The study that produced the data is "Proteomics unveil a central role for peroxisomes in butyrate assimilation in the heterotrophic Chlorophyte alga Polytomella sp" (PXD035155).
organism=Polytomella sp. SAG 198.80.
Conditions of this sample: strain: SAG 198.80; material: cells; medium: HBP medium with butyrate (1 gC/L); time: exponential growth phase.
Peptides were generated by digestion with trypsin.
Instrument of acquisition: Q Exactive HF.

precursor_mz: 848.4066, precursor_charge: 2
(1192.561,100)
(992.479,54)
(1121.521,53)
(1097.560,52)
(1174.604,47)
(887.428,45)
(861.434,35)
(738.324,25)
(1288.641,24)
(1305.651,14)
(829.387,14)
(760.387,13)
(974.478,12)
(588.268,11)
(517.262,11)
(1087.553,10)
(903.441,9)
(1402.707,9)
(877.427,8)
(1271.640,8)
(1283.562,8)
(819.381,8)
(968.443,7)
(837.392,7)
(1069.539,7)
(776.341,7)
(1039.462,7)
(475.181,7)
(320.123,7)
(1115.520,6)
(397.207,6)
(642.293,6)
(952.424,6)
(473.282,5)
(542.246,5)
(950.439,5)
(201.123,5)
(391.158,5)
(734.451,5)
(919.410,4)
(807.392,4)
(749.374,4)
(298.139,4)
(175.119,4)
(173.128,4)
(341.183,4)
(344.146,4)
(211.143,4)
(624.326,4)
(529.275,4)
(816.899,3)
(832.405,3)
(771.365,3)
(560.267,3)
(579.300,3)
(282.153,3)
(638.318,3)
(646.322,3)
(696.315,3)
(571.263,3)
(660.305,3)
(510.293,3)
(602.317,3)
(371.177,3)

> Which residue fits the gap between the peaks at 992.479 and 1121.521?
The distance between the peaks is 129.042, which fits the residue mass of glutamate (E), 129.043.

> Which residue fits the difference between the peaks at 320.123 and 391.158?
Between the peaks lies a gap of 71.035, matching alanine (A), for which the residue mass is 71.037.

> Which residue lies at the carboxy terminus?
R (arginine).

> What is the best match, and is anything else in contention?
GFDALAEMTGTEGQLR
Conf.: 0.99

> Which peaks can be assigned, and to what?
175.119: y1
473.282: y4
602.317: y5
760.387: y7
861.434: y8
992.479: y9
1121.521: y10
1192.561: y11
1305.651: y12
320.123: b3
391.158: b4
974.478: y9-18
588.268: y11-17^2

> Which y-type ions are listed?
y1, y4, y5, y7, y8, y9, y10, y11 and y12.

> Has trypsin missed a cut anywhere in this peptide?
No.